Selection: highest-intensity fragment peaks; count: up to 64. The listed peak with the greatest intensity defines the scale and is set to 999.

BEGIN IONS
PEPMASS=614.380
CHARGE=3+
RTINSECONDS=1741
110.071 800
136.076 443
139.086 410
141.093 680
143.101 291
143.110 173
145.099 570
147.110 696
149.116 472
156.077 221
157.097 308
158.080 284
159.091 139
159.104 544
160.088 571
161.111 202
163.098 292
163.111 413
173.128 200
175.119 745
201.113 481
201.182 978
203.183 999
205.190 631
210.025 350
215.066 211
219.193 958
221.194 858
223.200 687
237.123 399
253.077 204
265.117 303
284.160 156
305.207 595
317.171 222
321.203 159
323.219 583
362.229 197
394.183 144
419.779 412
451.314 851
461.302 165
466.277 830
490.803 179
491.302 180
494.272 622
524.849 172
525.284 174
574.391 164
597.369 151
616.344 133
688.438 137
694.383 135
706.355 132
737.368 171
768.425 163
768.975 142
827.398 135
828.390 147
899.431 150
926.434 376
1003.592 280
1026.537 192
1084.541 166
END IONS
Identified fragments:
175.119: y1 +R
466.277: y4 +PPP
694.383: y6 +VE
1003.592: y9 +PIV
419.779: b2++ +(+304.21)-TK(+304.21)
524.849: b4++ +PI
574.391: b5++ +V
688.438: b7++ +VE
Assignment: (+304.21)-TK(+304.21)PIVVEPPPR, very weak
Measured neutral mass: 1840.118 Da

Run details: The sample is from Penaeus vannamei. Experimental condition: material: hepatopancreas; treatment: white spot syndrome virus infection; time: 12 h post infection. The peptides come from proteins digested with trypsin. Spectrometer: Q Exactive HF.